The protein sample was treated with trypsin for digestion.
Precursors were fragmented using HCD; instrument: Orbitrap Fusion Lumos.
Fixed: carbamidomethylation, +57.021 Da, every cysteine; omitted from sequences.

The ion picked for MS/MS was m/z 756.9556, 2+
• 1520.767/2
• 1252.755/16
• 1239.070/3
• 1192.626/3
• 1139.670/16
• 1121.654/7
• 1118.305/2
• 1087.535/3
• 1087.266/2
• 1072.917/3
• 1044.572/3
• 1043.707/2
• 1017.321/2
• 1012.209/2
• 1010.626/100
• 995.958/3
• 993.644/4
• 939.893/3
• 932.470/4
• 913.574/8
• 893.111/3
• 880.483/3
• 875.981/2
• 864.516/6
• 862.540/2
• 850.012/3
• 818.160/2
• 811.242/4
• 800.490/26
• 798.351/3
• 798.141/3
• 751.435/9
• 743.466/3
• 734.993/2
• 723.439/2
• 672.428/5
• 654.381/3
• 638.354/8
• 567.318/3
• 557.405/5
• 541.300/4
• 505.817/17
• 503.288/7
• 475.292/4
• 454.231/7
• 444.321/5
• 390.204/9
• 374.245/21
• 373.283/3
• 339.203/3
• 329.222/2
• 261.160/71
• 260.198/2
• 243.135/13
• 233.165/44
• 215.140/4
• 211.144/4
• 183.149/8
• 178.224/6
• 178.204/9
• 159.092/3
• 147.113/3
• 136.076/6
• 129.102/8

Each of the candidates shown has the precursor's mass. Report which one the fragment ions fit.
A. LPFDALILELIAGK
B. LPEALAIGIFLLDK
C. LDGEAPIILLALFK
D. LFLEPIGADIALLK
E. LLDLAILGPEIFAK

Select D (LFLEPIGADIALLK). Matched ions (b and y): 3 for A, 2 for B, 1 for C, 16 for D and 1 for E.

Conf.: very strong, 99%
Peak annotations:
129.102  y1-H2O
147.113  y1
183.149  PI-CO internal
211.144  PI internal
215.140  LE-CO internal
233.165  a2
243.135  LE internal
260.198  y2
261.160  b2
339.203  PIGA internal
373.283  y3
374.245  b3
390.204  FLE internal
444.321  y4
454.231  PIGAD internal
475.292  a4
503.288  b4
505.817  y10^2+
557.405  y5
567.318  PIGADI internal
672.428  y6
743.466  y7
800.490  y8
913.574  y9
1010.626  y10
1121.654  y11-H2O
1139.670  y11
1252.755  y12